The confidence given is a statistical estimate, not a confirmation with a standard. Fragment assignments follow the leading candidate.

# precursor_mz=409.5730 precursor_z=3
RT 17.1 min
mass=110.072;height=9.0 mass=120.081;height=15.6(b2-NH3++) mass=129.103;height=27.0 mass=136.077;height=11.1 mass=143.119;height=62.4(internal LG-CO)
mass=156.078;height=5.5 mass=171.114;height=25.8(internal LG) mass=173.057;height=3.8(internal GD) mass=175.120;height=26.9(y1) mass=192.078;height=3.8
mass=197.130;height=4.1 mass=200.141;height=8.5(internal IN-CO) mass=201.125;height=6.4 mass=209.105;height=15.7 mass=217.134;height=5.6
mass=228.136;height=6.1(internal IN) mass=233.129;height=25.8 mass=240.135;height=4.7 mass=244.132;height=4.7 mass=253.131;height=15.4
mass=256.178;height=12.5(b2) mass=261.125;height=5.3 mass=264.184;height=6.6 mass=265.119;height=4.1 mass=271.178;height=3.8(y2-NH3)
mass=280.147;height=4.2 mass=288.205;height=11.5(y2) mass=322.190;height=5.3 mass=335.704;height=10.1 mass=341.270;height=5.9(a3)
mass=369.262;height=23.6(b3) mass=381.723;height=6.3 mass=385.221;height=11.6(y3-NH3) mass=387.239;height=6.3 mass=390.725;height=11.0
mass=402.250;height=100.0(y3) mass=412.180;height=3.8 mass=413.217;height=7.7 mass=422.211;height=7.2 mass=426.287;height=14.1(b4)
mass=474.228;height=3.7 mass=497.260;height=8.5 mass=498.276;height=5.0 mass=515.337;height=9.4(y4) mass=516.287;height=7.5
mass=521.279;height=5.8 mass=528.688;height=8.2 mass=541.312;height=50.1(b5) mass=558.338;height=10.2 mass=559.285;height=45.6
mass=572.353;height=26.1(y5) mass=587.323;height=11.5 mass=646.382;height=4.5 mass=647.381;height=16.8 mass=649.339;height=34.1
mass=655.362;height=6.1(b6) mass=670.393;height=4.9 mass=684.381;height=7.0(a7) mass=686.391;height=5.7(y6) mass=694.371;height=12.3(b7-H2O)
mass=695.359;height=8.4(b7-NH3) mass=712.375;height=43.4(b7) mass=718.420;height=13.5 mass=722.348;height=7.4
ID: RVLGDNGINIR
ID confidence: 99%
Elemental formula: C51H91N19O16 | Theoretical neutral mass: 1225.6891 Da | Precursor error: +6.6 ppm | Measured neutral mass: 1225.697 Da | Termini: one end was not made by the enzyme | Order not shown by the fragments: R1-V2

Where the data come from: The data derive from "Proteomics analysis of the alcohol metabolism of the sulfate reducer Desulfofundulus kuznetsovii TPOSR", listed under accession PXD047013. Sample source (organism): Desulfofundulus sp. TPOSR. Recorded for this sample: strain: TPOSR (DSM 110707); genome: GCF_011393055.1; material: cells; time: mid-exponential phase. enzyme=trypsin. The instrument was Orbitrap Exploris 480, and the fragmentation method was HCD.